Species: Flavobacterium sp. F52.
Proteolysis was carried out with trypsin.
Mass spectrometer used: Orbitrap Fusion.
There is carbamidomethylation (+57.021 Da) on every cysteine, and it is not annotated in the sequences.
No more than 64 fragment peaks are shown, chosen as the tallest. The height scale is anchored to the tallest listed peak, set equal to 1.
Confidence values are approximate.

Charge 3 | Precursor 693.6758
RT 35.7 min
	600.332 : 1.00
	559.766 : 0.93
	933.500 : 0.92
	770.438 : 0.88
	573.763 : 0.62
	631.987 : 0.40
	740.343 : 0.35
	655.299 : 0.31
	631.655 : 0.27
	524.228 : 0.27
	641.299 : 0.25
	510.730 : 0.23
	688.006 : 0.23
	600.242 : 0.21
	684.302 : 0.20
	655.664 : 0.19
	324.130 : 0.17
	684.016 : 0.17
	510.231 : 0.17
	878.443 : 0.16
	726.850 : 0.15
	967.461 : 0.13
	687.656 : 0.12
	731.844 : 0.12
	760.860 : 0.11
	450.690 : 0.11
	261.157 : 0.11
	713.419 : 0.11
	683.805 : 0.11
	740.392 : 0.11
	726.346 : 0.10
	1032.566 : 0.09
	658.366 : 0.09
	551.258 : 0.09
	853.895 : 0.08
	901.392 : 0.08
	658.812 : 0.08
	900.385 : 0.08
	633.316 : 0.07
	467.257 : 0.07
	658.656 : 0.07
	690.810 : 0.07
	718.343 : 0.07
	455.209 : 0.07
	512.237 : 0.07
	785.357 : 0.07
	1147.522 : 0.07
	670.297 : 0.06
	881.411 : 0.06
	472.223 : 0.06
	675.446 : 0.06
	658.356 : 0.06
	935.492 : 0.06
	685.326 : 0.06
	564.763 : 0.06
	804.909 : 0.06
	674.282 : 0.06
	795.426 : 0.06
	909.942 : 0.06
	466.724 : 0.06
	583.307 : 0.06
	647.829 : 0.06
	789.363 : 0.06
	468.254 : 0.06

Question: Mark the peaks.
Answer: 261.16 y_2 | 324.13 b_3 | 450.69 b_8²⁺ | 467.26 y_8²⁺ | 524.23 b_9²⁺ | 564.76 b_10-H2O²⁺ | 573.76 b_10²⁺ | 583.31 y_5-NH3 | 600.24 b_5 | 600.33 y_5 | 631.66 y_16³⁺ | 631.99 y_16³⁺ iso1 | 647.83 y_11²⁺ | 655.30 b_11²⁺ | 683.81 b_12²⁺ | 688.01 precursor-NH3³⁺ | 713.42 y_6 | 731.84 b_13-NH3²⁺ | 740.34 b_13²⁺ | 740.39 y_13²⁺ | 770.44 y_7 | 785.36 b_7 | 804.91 y_14²⁺ | 878.44 y_15²⁺ | 900.39 b_8 | 901.39 b_8 iso1 | 909.94 b_16²⁺ | 933.50 y_8 | 1032.57 y_9

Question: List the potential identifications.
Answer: DAHFEGKDFVYGLPEINK, secure